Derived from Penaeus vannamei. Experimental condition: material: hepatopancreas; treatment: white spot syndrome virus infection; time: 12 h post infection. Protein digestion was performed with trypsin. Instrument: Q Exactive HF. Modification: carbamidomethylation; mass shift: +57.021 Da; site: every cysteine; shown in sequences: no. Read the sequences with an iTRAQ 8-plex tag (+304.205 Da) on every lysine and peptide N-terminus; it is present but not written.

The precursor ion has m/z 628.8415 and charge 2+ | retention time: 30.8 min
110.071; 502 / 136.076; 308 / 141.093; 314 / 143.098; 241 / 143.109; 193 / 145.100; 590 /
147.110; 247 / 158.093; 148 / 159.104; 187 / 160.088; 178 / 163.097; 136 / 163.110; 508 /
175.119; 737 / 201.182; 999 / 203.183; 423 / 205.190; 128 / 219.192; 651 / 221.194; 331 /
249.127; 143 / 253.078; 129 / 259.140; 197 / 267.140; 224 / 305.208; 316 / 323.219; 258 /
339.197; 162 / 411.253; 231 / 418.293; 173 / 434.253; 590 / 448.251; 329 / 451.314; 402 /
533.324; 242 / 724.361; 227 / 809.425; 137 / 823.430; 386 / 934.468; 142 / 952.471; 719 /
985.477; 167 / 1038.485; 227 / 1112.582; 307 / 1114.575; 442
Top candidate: EVFETATR
Posterior probability: 0.99
Other candidates: none in contention
Modifications: only the fixed ones; Molecular formula: C48[13C]7H89N14[15N]O18; Monoisotopic mass: 1255.6715 Da; Share of listed intensity explained: 23%; Backbone bonds with an ion: 4 of 7; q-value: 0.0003
What each peak is:
175.12 → y1
448.25 → y4
724.36 → y6
823.43 → y7
434.25 → b1
533.32 → b2
809.43 → b4
158.09 → y1-NH3
259.14 → y2-NH3